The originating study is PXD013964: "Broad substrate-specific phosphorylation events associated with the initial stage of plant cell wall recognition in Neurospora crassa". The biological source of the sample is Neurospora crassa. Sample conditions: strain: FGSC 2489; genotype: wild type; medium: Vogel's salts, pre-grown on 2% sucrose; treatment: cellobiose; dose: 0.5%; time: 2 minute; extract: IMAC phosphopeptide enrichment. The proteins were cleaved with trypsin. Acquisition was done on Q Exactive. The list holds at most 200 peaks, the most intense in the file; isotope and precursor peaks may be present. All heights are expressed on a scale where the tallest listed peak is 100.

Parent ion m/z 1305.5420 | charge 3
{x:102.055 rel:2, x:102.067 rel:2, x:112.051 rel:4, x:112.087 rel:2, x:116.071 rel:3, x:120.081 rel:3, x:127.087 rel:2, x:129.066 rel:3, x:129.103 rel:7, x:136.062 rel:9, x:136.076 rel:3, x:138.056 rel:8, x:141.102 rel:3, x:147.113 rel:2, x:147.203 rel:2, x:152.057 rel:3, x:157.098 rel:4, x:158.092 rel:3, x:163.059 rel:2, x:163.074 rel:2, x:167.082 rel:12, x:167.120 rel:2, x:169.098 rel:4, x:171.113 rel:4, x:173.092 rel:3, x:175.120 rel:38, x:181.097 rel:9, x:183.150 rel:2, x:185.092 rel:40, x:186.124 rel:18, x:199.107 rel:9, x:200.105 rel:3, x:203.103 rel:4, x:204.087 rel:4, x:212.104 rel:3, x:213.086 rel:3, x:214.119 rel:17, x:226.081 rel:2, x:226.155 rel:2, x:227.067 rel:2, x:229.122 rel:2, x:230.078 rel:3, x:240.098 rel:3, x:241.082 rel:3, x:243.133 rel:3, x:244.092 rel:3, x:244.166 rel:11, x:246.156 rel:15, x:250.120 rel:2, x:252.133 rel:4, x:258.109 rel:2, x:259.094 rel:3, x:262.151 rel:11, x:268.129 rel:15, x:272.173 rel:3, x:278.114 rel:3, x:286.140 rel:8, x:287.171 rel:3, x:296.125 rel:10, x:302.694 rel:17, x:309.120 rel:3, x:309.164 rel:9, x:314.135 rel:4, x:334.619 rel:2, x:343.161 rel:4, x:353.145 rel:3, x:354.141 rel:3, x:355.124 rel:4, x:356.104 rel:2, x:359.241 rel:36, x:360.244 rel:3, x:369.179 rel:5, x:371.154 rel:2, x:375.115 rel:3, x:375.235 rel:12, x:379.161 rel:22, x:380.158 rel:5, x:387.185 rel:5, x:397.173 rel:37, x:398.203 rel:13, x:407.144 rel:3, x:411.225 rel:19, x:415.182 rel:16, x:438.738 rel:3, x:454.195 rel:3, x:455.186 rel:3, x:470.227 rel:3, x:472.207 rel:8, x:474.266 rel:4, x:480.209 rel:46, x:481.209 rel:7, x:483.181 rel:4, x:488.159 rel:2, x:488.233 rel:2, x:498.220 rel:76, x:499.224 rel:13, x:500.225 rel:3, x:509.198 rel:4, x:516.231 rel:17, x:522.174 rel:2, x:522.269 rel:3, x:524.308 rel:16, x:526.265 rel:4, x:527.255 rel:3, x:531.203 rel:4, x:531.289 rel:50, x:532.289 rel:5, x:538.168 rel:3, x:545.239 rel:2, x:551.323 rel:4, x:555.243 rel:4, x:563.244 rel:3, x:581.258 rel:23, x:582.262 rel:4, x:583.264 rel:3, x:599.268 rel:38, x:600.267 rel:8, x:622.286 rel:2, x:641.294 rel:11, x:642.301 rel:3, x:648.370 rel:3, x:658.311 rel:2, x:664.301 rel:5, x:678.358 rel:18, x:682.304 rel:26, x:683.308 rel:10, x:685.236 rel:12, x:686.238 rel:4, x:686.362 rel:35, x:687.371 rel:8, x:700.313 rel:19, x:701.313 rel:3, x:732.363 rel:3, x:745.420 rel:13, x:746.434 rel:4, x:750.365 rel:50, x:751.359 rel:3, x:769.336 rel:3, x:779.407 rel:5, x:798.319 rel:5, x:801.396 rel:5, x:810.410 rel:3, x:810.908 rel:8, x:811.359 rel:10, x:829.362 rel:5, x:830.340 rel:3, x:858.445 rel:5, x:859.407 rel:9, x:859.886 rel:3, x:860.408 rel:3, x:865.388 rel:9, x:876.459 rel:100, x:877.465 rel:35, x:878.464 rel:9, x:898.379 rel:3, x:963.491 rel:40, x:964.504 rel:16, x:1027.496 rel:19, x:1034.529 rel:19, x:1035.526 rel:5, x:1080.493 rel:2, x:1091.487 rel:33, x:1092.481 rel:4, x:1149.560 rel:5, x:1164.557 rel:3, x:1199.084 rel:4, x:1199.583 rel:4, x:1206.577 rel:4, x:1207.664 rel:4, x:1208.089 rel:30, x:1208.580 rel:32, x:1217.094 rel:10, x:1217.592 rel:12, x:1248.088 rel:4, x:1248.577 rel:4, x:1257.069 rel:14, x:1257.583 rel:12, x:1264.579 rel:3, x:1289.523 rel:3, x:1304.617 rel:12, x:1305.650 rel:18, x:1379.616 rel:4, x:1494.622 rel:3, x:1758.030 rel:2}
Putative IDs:
- QTTTTTTEPTAQQDQESNDNNDDDDDASPTFGDLAR [90%]
PTMs: none; Theoretical neutral mass: 3913.6118 Da; Bonds covered: 13 of 35; Species: Neurospora crassa; Precursor neutral mass: 3913.604 Da; Order not shown by the fragments: Q1-D23
Ion assignments: {"876.459": "y(8)", "531.289": "y(5)", "963.491": "y(9)", "175.120": "y(1)", "359.241": "y(3)", "877.465": "y(8) isotope", "1034.529": "y(10)", "678.358": "y(6)", "516.231": "b(5)-NH3", "415.182": "b(4)-NH3", "268.129": "internal SPT-H2O", "246.156": "y(2)", "398.203": "internal PTAQ", "641.294": "internal PTAQQD", "878.464": "y(8) 2nd isotope", "286.140": "internal SPT", "1149.560": "y(11)", "1035.526": "y(10) isotope", "858.445": "y(8)-H2O", "532.289": "y(5) isotope", "779.407": "y(7)", "526.265": "internal PTAQQ", "474.266": "y(4)", "314.135": "b(3)-NH3", "1379.616": "y(13)", "213.086": "b(2)-NH3", "360.244": "y(3) isotope", "642.301": "internal PTAQQD isotope", "158.092": "y(1)-NH3", "1264.579": "y(12)", "212.104": "b(2)-H2O", "120.081": "F immonium", "438.738": "y(8)²⁺", "371.154": "internal DASP", "102.055": "E immonium", "229.122": "y(4)-NH3²⁺", "112.087": "R-NH3 immonium"}